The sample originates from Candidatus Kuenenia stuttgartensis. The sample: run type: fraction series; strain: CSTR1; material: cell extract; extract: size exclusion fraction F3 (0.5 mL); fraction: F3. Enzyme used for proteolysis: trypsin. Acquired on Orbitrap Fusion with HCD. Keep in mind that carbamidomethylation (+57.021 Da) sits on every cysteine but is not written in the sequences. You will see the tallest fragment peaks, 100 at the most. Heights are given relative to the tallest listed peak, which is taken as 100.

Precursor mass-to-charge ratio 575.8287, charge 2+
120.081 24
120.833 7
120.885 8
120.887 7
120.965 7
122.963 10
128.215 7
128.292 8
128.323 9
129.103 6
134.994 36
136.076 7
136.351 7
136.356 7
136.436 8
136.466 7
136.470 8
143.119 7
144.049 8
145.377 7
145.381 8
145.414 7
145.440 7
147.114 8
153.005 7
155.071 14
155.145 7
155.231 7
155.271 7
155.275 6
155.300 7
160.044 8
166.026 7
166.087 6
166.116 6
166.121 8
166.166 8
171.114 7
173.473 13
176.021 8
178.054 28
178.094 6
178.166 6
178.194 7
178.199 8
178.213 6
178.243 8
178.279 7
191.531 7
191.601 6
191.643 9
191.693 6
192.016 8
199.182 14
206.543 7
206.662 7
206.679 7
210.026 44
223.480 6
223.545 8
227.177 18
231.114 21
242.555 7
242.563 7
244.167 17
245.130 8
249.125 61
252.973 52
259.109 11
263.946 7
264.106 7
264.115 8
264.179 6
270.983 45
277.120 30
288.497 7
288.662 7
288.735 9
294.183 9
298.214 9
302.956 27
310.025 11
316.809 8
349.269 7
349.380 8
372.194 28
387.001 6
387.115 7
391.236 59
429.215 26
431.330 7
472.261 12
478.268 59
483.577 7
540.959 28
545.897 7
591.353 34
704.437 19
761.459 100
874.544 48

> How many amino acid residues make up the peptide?
It has 10 residues.

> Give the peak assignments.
{"147.114": "y1+", "294.183": "y2+", "391.236": "y3+", "478.268": "y4+", "591.353": "y5+", "704.437": "y6+", "761.459": "y7+", "874.544": "y8+", "277.120": "b2+", "129.103": "y1-H2O+", "259.109": "b2-H2O+", "372.194": "b3-H2O+", "429.215": "b4-H2O+", "249.125": "a2+", "120.081": "imm F"}

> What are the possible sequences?
EFLGLISPFK [confident, 99%]

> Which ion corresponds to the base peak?
The peak at m/z 761.459 is the ion y7+, which here means the last 7 residues (GLISPFK), charge 1+.

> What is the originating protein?
CBS domain-containing protein (kuste3937, Q1Q3V8, Kuenenia stuttgartiensis), residues 52 to 61 (shared; other genes: 1).